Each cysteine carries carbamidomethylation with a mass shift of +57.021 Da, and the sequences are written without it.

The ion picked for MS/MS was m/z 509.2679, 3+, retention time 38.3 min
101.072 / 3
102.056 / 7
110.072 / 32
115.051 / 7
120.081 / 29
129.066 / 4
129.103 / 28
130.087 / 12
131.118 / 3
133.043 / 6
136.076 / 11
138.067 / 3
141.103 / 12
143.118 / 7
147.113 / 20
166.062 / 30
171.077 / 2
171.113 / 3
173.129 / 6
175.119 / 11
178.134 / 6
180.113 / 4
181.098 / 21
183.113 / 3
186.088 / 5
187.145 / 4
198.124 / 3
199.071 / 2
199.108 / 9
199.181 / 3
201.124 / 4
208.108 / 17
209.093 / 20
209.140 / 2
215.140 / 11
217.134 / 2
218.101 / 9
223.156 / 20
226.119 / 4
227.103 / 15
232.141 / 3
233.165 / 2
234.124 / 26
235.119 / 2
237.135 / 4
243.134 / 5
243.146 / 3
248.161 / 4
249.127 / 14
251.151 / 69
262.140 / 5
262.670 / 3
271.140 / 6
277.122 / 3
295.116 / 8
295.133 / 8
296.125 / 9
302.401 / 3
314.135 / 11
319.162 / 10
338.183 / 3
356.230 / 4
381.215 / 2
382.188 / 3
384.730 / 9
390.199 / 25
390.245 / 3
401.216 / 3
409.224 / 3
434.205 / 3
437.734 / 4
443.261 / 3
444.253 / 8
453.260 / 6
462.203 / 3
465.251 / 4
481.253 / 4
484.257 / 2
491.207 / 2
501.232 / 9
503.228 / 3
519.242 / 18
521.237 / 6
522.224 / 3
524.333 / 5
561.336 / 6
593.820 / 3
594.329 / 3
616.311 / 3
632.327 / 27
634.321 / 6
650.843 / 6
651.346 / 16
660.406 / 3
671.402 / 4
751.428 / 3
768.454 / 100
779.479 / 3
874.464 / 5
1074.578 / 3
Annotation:
m/z 101.072: a1
m/z 102.056: Imm-E
m/z 129.103: y1-18
m/z 130.087: y1-17
m/z 147.113: y1
m/z 198.124: a2
m/z 208.108: b2-18
m/z 209.093: b2-17
m/z 226.119: b2
m/z 262.140: y2
m/z 296.125: int PES-18
m/z 314.135: int PES
m/z 319.162: y3
m/z 390.199: y4
m/z 434.205: b4-18
m/z 437.734: y7^2
m/z 443.261: int SLK(+114.04)
m/z 501.232: y5-18
m/z 519.242: y5
m/z 521.237: b5-18
m/z 522.224: b5-17
m/z 632.327: y6
m/z 634.321: b6-18
m/z 650.843: y11^2
m/z 874.464: y7
m/z 1074.578: y9
Rank 1: QPPESLK(+114.04)LEAGDK, high
Mods: a diglycine remnant of ubiquitin on K7; Calculated monoisotopic mass: 1524.7784 Da; Mass error: +2.3 ppm; Bond coverage: 9 of 12; Taxon: Homo sapiens; Observed mass: 1524.782 Da

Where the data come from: Species sampled: Homo sapiens. The protease here was trypsin. Data were collected with HCD fragmentation on Q Exactive.